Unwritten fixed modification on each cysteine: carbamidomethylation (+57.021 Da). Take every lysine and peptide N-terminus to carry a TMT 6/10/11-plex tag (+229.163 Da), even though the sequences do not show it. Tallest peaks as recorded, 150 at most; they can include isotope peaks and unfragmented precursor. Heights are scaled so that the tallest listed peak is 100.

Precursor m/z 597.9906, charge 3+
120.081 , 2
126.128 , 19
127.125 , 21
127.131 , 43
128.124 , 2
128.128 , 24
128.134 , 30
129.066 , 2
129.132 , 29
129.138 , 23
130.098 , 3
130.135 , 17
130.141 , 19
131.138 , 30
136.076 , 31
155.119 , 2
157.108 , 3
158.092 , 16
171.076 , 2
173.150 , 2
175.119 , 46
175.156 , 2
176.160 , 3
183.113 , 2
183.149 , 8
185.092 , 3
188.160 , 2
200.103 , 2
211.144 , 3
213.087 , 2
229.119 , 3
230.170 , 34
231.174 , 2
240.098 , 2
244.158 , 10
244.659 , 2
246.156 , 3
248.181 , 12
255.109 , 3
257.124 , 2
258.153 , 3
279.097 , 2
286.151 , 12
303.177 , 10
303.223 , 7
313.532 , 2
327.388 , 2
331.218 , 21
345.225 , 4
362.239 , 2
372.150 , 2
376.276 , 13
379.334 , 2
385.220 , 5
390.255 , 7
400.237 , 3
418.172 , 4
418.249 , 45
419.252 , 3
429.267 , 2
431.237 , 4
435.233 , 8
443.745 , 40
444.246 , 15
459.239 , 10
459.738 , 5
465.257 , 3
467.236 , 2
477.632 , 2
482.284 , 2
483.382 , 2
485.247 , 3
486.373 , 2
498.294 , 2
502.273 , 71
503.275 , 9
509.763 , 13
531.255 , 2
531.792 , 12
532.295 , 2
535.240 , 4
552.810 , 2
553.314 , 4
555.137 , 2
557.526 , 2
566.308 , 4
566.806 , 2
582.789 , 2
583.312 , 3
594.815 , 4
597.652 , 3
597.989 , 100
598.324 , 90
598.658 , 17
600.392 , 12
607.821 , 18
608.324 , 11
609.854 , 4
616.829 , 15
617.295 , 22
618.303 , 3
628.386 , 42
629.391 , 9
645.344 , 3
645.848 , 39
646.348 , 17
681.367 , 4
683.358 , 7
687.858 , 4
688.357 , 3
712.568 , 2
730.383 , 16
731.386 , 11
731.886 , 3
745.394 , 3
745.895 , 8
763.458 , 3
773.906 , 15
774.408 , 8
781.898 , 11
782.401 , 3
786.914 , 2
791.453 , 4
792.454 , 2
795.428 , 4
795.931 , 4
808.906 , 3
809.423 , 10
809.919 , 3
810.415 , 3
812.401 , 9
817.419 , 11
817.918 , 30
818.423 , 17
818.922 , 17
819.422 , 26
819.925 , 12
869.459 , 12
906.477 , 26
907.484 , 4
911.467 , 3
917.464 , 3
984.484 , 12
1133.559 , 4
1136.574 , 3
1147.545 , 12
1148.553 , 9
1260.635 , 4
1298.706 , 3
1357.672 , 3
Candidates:
1. TSPLYDRLDAQGAR (confidence 99%)
Mods: only the fixed ones; Formula: C74[13C]4H127N22[15N]O25; Theoretical neutral mass: 1790.9478 Da; Precursor mass error: +1.2 ppm; Matched intensity: 75%; Cleavages seen: 12 of 13; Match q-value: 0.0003; Protein: Pyruvate dehydrogenase phosphatase regulatory subunit, mitochondrial (PDPR, Q8NCN5); Position in protein: 459-472; Protein's organism: Homo sapiens; Observed mass: 1790.950 Da; Residues whose order the peaks leave open: P3-L4
Fragment assignments:
597.99,prec 3+
598.32,prec 3+ M+1
502.27,y5
175.12,y1
418.25,b2
127.13,reporter ion
628.39,b4
443.75,y8 2+
645.85,b9 2+
230.17,whole tag
136.08,imm(Y)
131.14,reporter ion
128.13,reporter ion
129.13,reporter ion
906.48,b6
128.13,reporter ion
129.14,reporter ion
617.30,y6
127.13,reporter ion
331.22,b1
130.14,reporter ion
126.13,reporter ion
598.66,prec 3+ M+2
646.35,b9 2+ M+1
130.14,reporter ion
158.09,y1-NH3
730.38,y7
444.25,y8 2+ M+1
773.91,b12 2+
1147.55,y10-NH3
531.79,b7 2+
600.39,a4
286.15,y3-NH3
984.48,y9-NH3
869.46,y8-NH3
731.39,y7 M+1
809.42,b13 2+
303.18,y3
1148.55,y10-NH3 M+1
629.39,b4 M+1
503.28,y5 M+1
183.15,internal-PL-CO
435.23,y8-NH3 2+
774.41,b12 2+ M+1
390.26,a2
303.22,a1
385.22,internal-DRL
791.45,b5
907.48,b6 M+1
431.24,y4
687.86,y12 2+
681.37,b10 2+
1260.64,y11-NH3
485.25,y5-NH3
745.39,b11 2+
157.11,y1-H2O
810.42,b13 2+ M+2
809.92,b13 2+ M+1
211.14,internal-PL
246.16,y2
400.24,b2-H2O
618.30,y6 M+1
688.36,y12 2+ M+1
229.12,internal-LD
763.46,a5
419.25,b2 M+1
185.09,internal-SP
792.45,b5 M+1
129.07,internal-GA
582.79,y10 2+
532.30,b7 2+ M+1
231.17,whole tag M+1
200.10,internal-AQ
372.15,internal-DAQG
279.10,internal-YD
128.12,reporter ion
257.12,internal-AQG

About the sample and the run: The sample comes from Homo sapiens. The sample: material: lung tissue; clinical group: never-smoker lung adenocarcinoma without EGFR or ALK alteration; extract: tryptic peptides, high-pH reversed-phase fraction, global proteome; fraction: 12. The peptides result from digestion with trypsin. Instrument = Q Exactive; fragmentation = HCD.